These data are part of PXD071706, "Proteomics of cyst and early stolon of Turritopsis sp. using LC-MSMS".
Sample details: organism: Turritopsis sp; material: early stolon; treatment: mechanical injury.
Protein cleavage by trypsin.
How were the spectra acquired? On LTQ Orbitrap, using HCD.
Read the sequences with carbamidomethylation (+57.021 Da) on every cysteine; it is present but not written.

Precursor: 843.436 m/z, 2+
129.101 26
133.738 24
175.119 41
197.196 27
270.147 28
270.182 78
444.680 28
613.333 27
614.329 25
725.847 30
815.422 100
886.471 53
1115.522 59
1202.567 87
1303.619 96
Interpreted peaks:
175.119 → y1
815.422 → y8
886.471 → y9
1115.522 → y12
1202.567 → y13
1303.619 → y14
270.182 → b3
Peptide call: IGVLTSGGDAPGMNAAVR
Chance of being right: 0.90
Alternative assignments: none
Mods: none | Formula: C70H120N22O24S | Intensity explained: 71% | Backbone bonds with an ion: 7 of 17 | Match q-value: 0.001 | Measured neutral mass: 1684.857 Da